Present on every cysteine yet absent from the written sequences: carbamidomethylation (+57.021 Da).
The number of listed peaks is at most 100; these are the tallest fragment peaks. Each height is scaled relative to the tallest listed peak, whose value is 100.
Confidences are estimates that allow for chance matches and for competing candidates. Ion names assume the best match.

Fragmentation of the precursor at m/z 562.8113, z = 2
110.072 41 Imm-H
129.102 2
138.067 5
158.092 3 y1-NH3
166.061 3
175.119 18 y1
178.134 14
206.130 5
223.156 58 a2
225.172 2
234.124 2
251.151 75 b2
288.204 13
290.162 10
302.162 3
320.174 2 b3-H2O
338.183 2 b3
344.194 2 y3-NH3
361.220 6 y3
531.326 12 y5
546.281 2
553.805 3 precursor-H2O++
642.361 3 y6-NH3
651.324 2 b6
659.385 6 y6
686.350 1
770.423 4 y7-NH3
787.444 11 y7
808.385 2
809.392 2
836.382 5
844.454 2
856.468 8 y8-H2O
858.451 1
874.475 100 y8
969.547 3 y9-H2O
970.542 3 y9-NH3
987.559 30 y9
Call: HLSQQGISVR
Posterior probability: 0.99
Close rivals: none in contention
PTMs: none | Chemical formula: C47H81N17O15 | Precursor mass error: -1.6 ppm | Matched intensity: 84% | Measured neutral mass: 1123.608 Da | Stretches of unproven order: S8-V9

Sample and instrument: Sample source (organism): Homo sapiens. Fragmentation by HCD.